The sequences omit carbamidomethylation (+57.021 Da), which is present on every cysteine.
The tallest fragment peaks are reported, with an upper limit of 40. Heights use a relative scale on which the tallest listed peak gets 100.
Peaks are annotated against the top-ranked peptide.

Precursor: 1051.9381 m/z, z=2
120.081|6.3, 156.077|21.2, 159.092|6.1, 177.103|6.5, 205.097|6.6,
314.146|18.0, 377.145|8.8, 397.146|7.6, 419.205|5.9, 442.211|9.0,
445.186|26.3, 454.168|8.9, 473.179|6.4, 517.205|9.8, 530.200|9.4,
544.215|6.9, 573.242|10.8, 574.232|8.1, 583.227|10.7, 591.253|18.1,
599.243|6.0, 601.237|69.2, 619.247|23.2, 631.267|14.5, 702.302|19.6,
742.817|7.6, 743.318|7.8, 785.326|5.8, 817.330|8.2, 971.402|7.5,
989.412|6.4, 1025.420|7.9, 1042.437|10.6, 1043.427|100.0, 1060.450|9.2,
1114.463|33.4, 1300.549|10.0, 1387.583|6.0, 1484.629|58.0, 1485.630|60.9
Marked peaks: 156.08 y1; 314.15 y3; 445.19 y4; 631.27 y5; 702.30 y6; 817.33 y7; 1043.43 y9; 1114.46 y10; 1300.55 y11; 1387.58 y12; 1484.63 y13; 742.82 y13^2; 205.10 b2; 377.15 b4; 619.25 b8; 989.41 b11; 1060.45 b12; 1025.42 y9-18; 473.18 b6-18; 530.20 b7-18; 601.24 b8-18; 785.33 b10-18; 971.40 b11-18; 1042.44 b12-18; 177.10 a2; 591.25 a8; 442.21 int(APSW); 599.24 int(PEDAW); 120.08 Imm-F; 159.09 Imm-W; 743.32 y13^2 iso1; 1485.63 y13 iso1
Sequences that fit:
  GFGDGGGAPSWAPEDAWMGTH - 0.99
Elemental formula: C93H123N25O30S
Theoretical neutral mass: 2101.8588 Da
Share of listed intensity explained: 90%
Cleavages seen: 13 of 20
Protein's organism: Homo sapiens
Measured neutral mass: 2101.862 Da
Order not fixed by the main ion series: G1-F2, G3-D4, G5-A8, P13-E14, G19-T20

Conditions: Sample from Homo sapiens. Spectra were acquired by HCD fragmentation.